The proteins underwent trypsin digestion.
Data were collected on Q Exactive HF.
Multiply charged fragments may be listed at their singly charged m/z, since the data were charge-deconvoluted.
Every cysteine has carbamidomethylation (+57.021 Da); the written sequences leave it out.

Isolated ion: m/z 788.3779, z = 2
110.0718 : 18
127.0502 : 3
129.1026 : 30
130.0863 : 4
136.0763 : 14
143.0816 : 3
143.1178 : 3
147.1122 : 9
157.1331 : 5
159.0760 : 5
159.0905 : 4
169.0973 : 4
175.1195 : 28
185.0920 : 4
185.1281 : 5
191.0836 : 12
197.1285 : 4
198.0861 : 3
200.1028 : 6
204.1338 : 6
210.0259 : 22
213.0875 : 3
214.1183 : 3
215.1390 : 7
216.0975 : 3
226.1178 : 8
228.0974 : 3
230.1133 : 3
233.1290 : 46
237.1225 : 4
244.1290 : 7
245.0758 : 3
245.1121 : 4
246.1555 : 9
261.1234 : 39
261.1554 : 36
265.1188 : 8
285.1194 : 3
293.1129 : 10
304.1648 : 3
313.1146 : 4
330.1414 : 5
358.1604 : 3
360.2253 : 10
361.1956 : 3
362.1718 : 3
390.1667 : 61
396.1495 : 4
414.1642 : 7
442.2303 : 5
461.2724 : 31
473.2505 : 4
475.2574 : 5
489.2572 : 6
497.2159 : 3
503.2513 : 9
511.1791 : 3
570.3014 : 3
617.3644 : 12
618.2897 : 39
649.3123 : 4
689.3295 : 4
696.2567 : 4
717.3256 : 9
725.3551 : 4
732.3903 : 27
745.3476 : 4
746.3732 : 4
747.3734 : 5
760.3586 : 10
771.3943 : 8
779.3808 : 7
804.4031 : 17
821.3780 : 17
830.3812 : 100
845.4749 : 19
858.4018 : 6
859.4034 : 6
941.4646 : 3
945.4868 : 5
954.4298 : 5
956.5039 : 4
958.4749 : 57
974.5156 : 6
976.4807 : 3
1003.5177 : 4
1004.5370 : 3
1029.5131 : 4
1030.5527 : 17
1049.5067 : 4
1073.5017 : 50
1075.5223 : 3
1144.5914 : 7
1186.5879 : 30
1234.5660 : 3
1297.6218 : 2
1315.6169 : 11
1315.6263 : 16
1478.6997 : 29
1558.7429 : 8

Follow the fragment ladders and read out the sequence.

Precursor m/z = 788.3779, charge = 2+, neutral mass = 1574.741 Da.

Start at 19.018 (water plus a proton) and follow the y series from the C-terminus:
y1 175.1195: +156.1017 = R
y2 361.1956: +186.0761 = W
y3 489.2572: +128.0616 = Q
y(n) 830.3812: +341.1240 = an unresolved gap
y(n) 958.4749: +128.0937 = K
y(n) 1073.5017: +115.0268 = D
y(n) 1186.5879: +113.0862 = L/I
y(n) 1315.6263: +129.0384 = E
y(n) 1478.6997: +163.0734 = Y
From the end of the y ladder to the whole peptide (MH+): 97.05 = P

b series, N-terminal end first, starting from the mass of a proton (1.007):
b2 261.1234: +260.1161 = possibly L/I + M(+15.99), or P + Y
b3 390.1667: +129.0433 = E
b4 503.2513: +113.0846 = L/I
b6 746.3732: +243.1219 = possibly D + K, or R + S

From these steps alone: PYELDK{341.1240}QWR. Leu and Ile weigh the same, so both are written L.

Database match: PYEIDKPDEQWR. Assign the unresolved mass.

341.1240 = PDE (calculated 341.122)
Whole peptide: calculated 1574.737 Da, measured 1574.741.

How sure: confident
Peaks accounted for: 136.0763 is Y immonium; 159.0905 is W immonium; 175.1195 is y1; 185.0920 is internal PD-CO; 213.0875 is internal PD; 233.1290 is a2; 244.1290 is internal DK; 245.0758 is internal DE; 261.1234 is b2; 265.1188 is internal YE-CO; 293.1129 is internal YE; 358.1604 is internal EID; 361.1956 is y2; 362.1718 is a3; 390.1667 is b3; 475.2574 is a4; 489.2572 is y3; 503.2513 is b4; 649.3123 is y10-H2O²⁺; 746.3732 is b6; 830.3812 is y6; 958.4749 is y7; 1073.5017 is y8; 1186.5879 is y9; 1297.6218 is y10-H2O; 1315.6263 is y10; 1478.6997 is y11